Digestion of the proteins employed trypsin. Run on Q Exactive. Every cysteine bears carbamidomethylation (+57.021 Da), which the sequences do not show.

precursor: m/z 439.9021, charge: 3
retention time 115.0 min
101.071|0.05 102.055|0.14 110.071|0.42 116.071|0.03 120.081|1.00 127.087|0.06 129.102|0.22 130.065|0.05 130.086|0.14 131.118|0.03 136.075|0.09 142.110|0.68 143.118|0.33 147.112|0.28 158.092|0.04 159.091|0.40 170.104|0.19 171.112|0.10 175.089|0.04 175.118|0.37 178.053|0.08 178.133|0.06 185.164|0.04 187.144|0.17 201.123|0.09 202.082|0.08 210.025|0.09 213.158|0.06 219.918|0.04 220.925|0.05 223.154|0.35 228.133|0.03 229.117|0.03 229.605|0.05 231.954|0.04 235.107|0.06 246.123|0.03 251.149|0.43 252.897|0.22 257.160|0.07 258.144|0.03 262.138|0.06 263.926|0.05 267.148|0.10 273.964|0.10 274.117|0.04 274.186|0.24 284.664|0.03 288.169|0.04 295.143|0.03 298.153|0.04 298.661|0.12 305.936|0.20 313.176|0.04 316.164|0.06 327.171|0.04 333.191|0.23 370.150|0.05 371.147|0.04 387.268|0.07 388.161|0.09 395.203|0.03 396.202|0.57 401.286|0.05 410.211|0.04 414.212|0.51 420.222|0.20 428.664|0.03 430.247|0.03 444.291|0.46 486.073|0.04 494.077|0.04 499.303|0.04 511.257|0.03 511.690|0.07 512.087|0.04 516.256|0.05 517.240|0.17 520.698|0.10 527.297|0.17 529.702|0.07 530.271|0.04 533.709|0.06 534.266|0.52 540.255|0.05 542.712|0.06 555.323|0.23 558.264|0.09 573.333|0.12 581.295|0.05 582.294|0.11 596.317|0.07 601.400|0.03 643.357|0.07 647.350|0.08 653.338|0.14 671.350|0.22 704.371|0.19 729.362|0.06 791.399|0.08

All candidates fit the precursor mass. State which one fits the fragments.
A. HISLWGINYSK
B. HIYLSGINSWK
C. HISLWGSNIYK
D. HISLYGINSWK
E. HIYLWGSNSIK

Answer: B
Totals of matched b and y ions: 3 for A, 12 for B, 2 for C, 8 for D and 6 for E.

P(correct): 99%
Fragment ions: 110.071: imm. H | 129.102: y1-H2O | 130.086: y1-NH3 | 136.075: imm. Y | 143.118: internal GI-CO | 147.112: y1 | 159.091: imm. W | 171.112: internal GI | 201.123: internal LS | 202.082: internal NS | 223.154: a2 | 228.133: internal IN | 246.123: internal SW-CO | 251.149: b2 | 258.144: internal LSG | 274.117: internal SW | 298.661: b5-H2O²⁺ | 316.164: y2-NH3 | 327.171: b6-H2O²⁺ | 333.191: y2 | 370.150: internal NSW-H2O | 388.161: internal NSW | 396.202: y7²⁺ | 414.212: b3 | 420.222: y3 | 499.303: a4 | 516.256: y4-H2O | 517.240: y4-NH3 | 527.297: b4 | 534.266: y4 | 596.317: b5-H2O | 643.357: a6 | 647.350: y5 | 653.338: b6-H2O | 671.350: b6 | 704.371: y6 | 791.399: y7